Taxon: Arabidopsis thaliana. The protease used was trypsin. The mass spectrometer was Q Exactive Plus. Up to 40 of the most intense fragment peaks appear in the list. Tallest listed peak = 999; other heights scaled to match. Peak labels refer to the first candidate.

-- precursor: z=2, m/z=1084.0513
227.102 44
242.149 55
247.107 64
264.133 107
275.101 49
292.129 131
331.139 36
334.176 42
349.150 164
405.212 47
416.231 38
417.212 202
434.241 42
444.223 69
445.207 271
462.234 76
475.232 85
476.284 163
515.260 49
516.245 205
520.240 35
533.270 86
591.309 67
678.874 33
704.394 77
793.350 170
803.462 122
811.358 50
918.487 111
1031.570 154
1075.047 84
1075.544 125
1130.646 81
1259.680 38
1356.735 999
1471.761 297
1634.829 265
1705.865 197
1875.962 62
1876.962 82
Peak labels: 227.102: int. PE, 242.149: int. GLA, 264.133: a2+, 275.101: b2-NH3+, 292.129: b2+, 331.139: b3-H2O+, 334.176: int. YGL, 349.150: b3+, 405.212: int. YGLA, 434.241: a4+, 444.223: b4-H2O+, 445.207: b4-NH3+, 462.234: b4+, 476.284: y4+, 515.260: b5-H2O+, 516.245: b5-NH3+, 533.270: b5+, 591.309: y5+, 678.874: y12++, 704.394: y6+, 793.350: b7-H2O+, 803.462: y7+, 811.358: b7+, 918.487: y8+, 1031.570: y9+, 1075.047: precursor-H2O++, 1075.544: precursor-NH3++, 1130.646: y10+, 1259.680: y11+, 1356.735: y12+, 1471.761: y13+, 1634.829: y14+, 1705.865: y15+, 1875.962: y17+, 1876.962: y17+ M+1
Rank 1: QYGLAYDPEVLDVLDTLSR, high
Formula: C97H151N23O33
Calculated mass: 2166.0845 Da
Precursor error: +1.7 ppm
Matched intensity: 92%
Bond coverage: 14 of 18
Precursor neutral mass: 2166.088 Da